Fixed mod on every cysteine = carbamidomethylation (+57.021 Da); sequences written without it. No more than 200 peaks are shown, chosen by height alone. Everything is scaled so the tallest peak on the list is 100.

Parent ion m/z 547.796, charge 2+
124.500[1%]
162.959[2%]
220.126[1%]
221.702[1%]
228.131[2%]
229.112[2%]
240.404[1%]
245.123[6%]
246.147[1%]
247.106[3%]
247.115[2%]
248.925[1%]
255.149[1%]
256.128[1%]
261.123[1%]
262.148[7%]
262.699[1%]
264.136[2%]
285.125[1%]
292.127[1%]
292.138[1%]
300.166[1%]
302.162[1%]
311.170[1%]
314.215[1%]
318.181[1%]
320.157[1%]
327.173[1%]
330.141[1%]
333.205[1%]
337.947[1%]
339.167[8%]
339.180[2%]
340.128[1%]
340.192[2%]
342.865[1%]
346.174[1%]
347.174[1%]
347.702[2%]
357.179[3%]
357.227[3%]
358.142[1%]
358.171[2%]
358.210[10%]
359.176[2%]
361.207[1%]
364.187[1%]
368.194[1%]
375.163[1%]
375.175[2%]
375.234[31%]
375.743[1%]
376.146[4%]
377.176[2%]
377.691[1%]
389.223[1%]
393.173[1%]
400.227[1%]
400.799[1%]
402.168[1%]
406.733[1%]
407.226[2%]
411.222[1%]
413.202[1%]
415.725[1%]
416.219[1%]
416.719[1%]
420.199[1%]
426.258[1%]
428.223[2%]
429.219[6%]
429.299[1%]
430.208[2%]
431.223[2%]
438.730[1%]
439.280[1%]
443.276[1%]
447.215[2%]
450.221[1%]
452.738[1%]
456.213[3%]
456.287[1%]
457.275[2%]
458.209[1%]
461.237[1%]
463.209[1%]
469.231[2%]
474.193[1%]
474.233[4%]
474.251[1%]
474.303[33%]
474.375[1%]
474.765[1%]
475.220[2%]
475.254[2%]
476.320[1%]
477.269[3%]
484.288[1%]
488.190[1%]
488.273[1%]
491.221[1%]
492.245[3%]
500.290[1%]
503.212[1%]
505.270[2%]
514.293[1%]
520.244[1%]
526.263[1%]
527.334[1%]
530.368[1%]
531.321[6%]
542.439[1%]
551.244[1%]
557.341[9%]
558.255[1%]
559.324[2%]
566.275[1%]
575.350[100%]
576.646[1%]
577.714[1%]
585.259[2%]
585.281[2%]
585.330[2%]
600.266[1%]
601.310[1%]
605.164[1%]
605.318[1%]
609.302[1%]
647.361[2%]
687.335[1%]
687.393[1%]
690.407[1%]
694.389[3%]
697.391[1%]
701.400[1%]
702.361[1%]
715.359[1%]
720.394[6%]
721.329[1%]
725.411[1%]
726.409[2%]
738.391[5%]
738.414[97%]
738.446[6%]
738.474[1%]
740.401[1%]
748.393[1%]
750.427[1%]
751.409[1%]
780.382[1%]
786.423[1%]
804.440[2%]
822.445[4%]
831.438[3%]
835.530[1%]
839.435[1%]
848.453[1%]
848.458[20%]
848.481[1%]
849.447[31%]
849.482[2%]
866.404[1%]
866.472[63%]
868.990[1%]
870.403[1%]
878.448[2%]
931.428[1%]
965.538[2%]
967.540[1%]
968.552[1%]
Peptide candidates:
1. EVQYTVLSR (confidence 0.99)
Explained intensity: 69%
Bonds covered: 7 of 8
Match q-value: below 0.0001
From protein: Vacuolar transporter chaperone complex subunit 4 (vtc4, P78810)
Neutral mass: 1093.577 Da
What each peak is:
y2	262.148
y3	375.234
y4	474.303
y5	575.350
y6	738.414
y7	866.472
y8	965.538
b3	357.179
b4	520.244
y2-NH3	245.123
y3-H2O	357.227
y3-NH3	358.210
y4-H2O	456.287
y4-NH3	457.275
y5-H2O	557.341
y6-H2O	720.394
y7-H2O	848.458
y7-NH3	849.447
y8-NH3^2	474.765
b3-H2O	339.167
b4-NH3	503.212
a4	492.245
internal QY-CO	264.136
internal QY	292.127
internal YTV-H2O	346.174
internal YTV	364.187
internal QYT-H2O	375.163
internal QYT	393.173
internal YTVL	477.269

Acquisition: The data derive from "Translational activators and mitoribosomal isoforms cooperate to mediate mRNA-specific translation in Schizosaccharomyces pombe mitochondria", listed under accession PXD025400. Derived from Schizosaccharomyces pombe 927. Experimental condition: material: mitochondria; extract: anti-cMyc immunoprecipitate. The digesting enzyme was trypsin. Instrument: timsTOF Pro.